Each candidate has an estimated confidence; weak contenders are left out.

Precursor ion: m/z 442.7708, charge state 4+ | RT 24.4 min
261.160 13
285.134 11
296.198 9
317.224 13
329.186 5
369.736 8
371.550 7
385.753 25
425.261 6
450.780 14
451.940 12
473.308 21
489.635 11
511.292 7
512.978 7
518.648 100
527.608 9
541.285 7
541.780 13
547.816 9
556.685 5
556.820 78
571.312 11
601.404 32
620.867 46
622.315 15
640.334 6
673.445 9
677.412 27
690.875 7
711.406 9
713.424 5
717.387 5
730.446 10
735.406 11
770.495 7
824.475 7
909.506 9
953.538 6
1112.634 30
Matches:
1) TLSIIKPDGLEKGVIGK, probability 99%
Modified residues: none
Theoretical neutral mass: 1767.0506 Da
Precursor mass error: +2.0 ppm
Explained intensity: 64%
Backbone bonds with an ion: 9 of 16
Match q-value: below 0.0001
Protein's organism: Myxococcus xanthus
Measured neutral mass: 1767.054 Da
Residues the ladder does not order: T1-L2, P7-D8, G9-L10, G13-K17
Assigned peaks: 473.308 is y5 | 601.404 is y6 | 730.446 is y7 | 450.780 is y9 2+ | 1112.634 is y11 | 556.820 is y11 2+ | 371.550 is y11 3+ | 620.867 is y12 2+ | 677.412 is y13 2+ | 451.940 is y13 3+ | 489.635 is y14 3+ | 518.648 is y15 3+ | 713.424 is y7-NH3 | 547.816 is y11-H2O 2+ | 640.334 is int PDGLEK

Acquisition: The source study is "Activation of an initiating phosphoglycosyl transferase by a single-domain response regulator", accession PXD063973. The specimen is from Myxococcus xanthus DK 1622. Recorded for this sample: strain: DK1622 background; material: cells. Enzyme: trypsin. Data were collected with HCD fragmentation on Orbitrap Exploris 480.